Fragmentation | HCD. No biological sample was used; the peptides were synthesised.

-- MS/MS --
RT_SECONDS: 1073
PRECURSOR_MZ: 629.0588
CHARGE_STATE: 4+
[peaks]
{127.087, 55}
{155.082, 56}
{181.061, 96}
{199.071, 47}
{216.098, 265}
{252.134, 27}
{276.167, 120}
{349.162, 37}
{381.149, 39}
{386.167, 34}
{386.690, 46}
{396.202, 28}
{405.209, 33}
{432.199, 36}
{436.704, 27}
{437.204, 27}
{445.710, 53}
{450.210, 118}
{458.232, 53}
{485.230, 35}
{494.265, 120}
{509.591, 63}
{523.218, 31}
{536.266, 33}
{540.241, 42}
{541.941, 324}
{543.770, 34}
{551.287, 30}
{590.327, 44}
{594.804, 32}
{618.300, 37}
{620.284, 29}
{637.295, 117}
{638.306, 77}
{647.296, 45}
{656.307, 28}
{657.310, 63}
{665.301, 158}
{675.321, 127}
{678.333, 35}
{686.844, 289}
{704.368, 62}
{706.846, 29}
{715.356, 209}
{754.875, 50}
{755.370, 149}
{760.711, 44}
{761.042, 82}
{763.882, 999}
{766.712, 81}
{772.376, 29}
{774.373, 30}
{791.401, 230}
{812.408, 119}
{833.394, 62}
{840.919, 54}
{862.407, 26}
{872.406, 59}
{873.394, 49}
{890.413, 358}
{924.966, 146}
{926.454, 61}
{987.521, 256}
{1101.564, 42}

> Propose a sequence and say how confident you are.
SQPNHTPAGPPGPSSNPVSNGKETR
P(correct): 0.99

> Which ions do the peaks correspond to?
y2 276.167
y3 405.209
y5 590.327
y6 704.368
y7 791.401
y7++ 396.202
y9 987.521
y9++ 494.265
y10 1101.564
y10++ 551.287
y11++ 594.804
y13++ 686.844
y13+++ 458.232
y14++ 715.356
y15++ 763.882
y15+++ 509.591
y16++ 812.408
y16+++ 541.941
y17++ 840.919
y19++ 924.966
y23+++ 766.712
b2 216.098
b6 665.301
b8 833.394
b9 890.413
b9++ 445.710
y7-NH3 774.373
y13-NH3++ 678.333
y14-NH3++ 706.846
y15-H2O++ 754.875
y15-NH3++ 755.370
b2-NH3 199.071
b6-H2O 647.296
b9-H2O 872.406
b9-H2O++ 436.704
b10-H2O++ 485.230
int(GP-CO) 127.087
int(GP) 155.082
int(GPP) 252.134
int(PNH) 349.162
int(PSSN) 386.167
int(PNHT) 450.210
int(PGPSSN) 540.241
int(PNHTPA) 618.300
b9-H2O++ M+1 437.204

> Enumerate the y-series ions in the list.
y2, y3, y5, y6, y7, y9, y10, y11, y13, y14, y15, y16, y17, y19 and y23.

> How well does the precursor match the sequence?
The m/z should be 629.0586 in theory, so the error is +0.2 ppm.

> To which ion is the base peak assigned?
The ion at m/z 763.882 is y15++, corresponding to the last 15 residues (PGPSSNPVSNGKETR), charge 2+.

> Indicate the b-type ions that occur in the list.
b2, b6, b8 and b9.